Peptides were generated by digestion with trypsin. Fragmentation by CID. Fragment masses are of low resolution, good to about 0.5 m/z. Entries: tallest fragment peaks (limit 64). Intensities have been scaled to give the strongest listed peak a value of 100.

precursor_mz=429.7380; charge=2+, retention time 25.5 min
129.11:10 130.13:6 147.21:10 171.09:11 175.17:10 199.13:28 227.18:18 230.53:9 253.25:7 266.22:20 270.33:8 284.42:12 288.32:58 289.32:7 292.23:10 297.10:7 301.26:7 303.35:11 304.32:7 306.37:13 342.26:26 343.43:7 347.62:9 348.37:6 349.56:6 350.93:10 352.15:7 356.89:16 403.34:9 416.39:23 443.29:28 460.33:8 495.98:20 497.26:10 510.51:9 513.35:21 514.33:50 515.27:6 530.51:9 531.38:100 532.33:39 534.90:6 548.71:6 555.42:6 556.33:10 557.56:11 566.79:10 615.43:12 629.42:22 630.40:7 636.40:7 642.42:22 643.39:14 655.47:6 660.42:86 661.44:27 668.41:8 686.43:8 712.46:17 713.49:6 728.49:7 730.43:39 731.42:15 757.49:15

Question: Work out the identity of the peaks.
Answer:
| m/z | ion |
|---|---|
| 147.21 | y(1) |
| 171.09 | a(2) |
| 199.13 | b(2) |
| 266.22 | y(4)²⁺ |
| 303.35 | y(2) |
| 416.39 | y(3) |
| 443.29 | b(4) |
| 513.35 | y(4)-H2O |
| 514.33 | y(4)-NH3 |
| 515.27 | y(4)-NH3+i |
| 531.38 | y(4) |
| 532.33 | y(4)+i |
| 556.33 | b(5) |
| 642.42 | y(5)-H2O |
| 660.42 | y(5) |
| 661.44 | y(5)+i |
| 712.46 | b(6) |
| 713.49 | b(6)+i |
| 757.49 | y(6) |

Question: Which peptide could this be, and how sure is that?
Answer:
* TPEDLRK (very likely, 95%)

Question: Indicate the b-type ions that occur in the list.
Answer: b2, b4, b5 and b6.

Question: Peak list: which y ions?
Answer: y1, y2, y3, y4, y5 and y6.

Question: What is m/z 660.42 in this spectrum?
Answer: For m/z 660.42, the assignment is y(5): the last 5 residues (EDLRK), charge 1+.